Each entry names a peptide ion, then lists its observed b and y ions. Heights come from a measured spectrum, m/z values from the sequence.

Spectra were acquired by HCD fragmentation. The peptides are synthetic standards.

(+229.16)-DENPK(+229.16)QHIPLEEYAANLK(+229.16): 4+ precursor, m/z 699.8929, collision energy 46
(345.197,16%) = b1
(376.276,70%) = y1
(436.575,13%) = b7+++
(474.240,15%) = b2
(489.360,29%) = y2
(506.621,2%) = b9+++
(521.800,56%) = b5++
(585.830,100%) = b6++
(588.283,34%) = b3
(603.403,26%) = y3
(640.358,71%) = y9++
(654.359,100%) = b7++
(674.440,22%) = y4
(710.901,19%) = b8++
(745.477,11%) = y5
(759.427,1%) = b9++
(908.540,2%) = y6
(1037.583,1%) = y7
(1042.593,2%) = b5
(1170.652,3%) = b6
(1307.711,1%) = b7

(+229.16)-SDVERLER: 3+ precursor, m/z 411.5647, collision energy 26
(175.119,15%) = y1
(287.177,15%) = y4++
(304.162,4%) = y2
(317.202,1%) = b1
(351.698,2%) = y5++
(401.233,100%) = y6++
(408.724,11%) = b5++
(417.246,13%) = y3
(432.229,72%) = b2
(465.266,5%) = b6++
(529.788,27%) = b7++
(531.298,18%) = b3
(660.340,12%) = b4

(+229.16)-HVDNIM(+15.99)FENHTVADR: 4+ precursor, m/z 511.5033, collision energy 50
(175.119,63%) = y1
(184.118,15%) = b1++
(233.652,2%) = b2++
(290.146,5%) = y2
(291.166,26%) = b3++
(348.187,8%) = b4++
(349.683,3%) = y6++
(361.183,14%) = y3
(367.229,100%) = b1
(404.729,2%) = b5++
(460.251,20%) = y4
(466.298,11%) = b2
(561.299,23%) = y5
(581.324,26%) = b3
(695.367,20%) = b4
(698.358,6%) = y6
(812.401,5%) = y7
(941.444,3%) = y8

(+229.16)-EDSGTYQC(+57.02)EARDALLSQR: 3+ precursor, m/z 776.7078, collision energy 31
(175.119,57%) = y1
(359.213,14%) = b1
(390.210,14%) = y3
(474.240,57%) = b2
(515.294,71%) = y9++
(687.415,43%) = y6
(719.341,29%) = b5
(763.841,14%) = b11++
(802.442,29%) = y7
(821.354,71%) = b12++
(856.873,14%) = b13++
(882.404,29%) = b6
(913.415,57%) = b14++
(927.942,100%) = y16++
(969.957,71%) = b15++
(985.455,29%) = y17++
(1010.463,29%) = b7
(1013.473,29%) = b16++
(1077.502,43%) = b17++
(1299.536,29%) = b9

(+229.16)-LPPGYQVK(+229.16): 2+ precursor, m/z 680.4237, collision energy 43
(343.254,52%) = b1
(376.276,100%) = y1
(440.307,7%) = b2
(460.774,5%) = y6++
(475.344,61%) = y2
(509.300,5%) = y7++
(594.381,3%) = b4
(603.403,26%) = y3
(757.445,1%) = b5
(766.466,11%) = y4
(823.488,25%) = y5
(920.540,20%) = y6
(1017.593,10%) = y7

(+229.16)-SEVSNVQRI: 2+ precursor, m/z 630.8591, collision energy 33
(132.102,4%) = y1
(288.203,10%) = y2
(317.202,23%) = b1
(416.262,8%) = y3
(446.245,46%) = b2
(515.330,6%) = y4
(545.313,35%) = b3
(565.312,100%) = b8++
(629.373,4%) = y5
(632.345,23%) = b4
(716.405,15%) = y6
(746.388,46%) = b5
(815.473,18%) = y7
(845.457,34%) = b6
(944.516,12%) = y8
(973.515,15%) = b7

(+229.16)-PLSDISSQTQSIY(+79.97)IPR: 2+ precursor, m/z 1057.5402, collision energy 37
(175.119,10%) = y1
(272.172,26%) = y2
(327.223,1%) = b1
(385.256,5%) = y3
(440.307,17%) = b2
(527.339,7%) = b3
(628.285,7%) = y4
(642.366,47%) = b4
(741.370,2%) = y5
(755.450,12%) = b5
(828.402,9%) = y6
(842.482,11%) = b6
(929.514,6%) = b7
(1057.573,100%) = b8
(1158.620,5%) = b9
(1272.598,4%) = y10
(1286.679,5%) = b10
(1359.630,8%) = y11
(1373.711,4%) = b11
(1472.714,9%) = y12
(1587.741,2%) = y13
(1674.773,3%) = y14
(1729.825,2%) = b13
(1939.962,3%) = b15

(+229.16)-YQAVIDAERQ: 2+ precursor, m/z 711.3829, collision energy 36
(147.076,34%) = y1
(303.178,23%) = y2
(393.234,37%) = b1
(432.220,2%) = y3
(503.257,100%) = y4
(521.292,36%) = b2
(592.329,43%) = b3
(618.284,7%) = y5
(638.348,32%) = b9++
(691.398,56%) = b4
(731.368,8%) = y6
(804.482,18%) = b5
(830.437,11%) = y7
(901.474,21%) = y8
(919.509,68%) = b6
(990.546,13%) = b7
(1029.532,19%) = y9
(1119.588,16%) = b8

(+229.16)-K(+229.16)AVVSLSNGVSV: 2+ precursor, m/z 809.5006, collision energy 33
(205.118,9%) = y2
(528.863,14%) = b6++
(572.379,15%) = b7++
(587.428,3%) = b1
(629.400,22%) = b8++
(657.911,100%) = b9++
(707.445,40%) = b10++
(750.961,15%) = b11++
(757.534,5%) = b3
(856.602,7%) = b4
(943.634,4%) = b5
(1056.718,4%) = b6
(1143.750,3%) = b7
(1257.793,2%) = b8
(1314.815,3%) = b9

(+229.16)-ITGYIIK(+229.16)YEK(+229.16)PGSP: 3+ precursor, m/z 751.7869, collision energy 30
(343.254,67%) = b1
(624.410,67%) = b7++
(714.435,67%) = y5
(738.945,33%) = y9++
(770.463,100%) = b9++
(949.092,33%) = b10++
(956.053,67%) = y13++

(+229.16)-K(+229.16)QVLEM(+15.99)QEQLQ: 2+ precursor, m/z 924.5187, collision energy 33
(147.076,16%) = y1
(260.160,15%) = y2
(388.219,4%) = y3
(517.262,1%) = y4
(528.845,18%) = b5++
(587.428,8%) = b1
(602.362,10%) = b6++
(666.391,19%) = b7++
(715.487,8%) = b2
(730.913,59%) = b8++
(794.942,100%) = b9++
(814.555,14%) = b3
(851.484,29%) = b10++
(927.639,12%) = b4
(1056.682,14%) = b5
(1203.717,4%) = b6
(1331.776,2%) = b7
(1460.818,4%) = b8

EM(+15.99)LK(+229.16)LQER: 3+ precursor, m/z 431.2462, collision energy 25
(175.119,19%) = y1
(273.156,3%) = y4++
(277.085,6%) = b2
(304.162,19%) = y2
(374.217,3%) = b4++
(432.220,100%) = y3
(451.785,48%) = y5++
(508.327,64%) = y6++
(545.304,50%) = y4
(581.844,4%) = y7++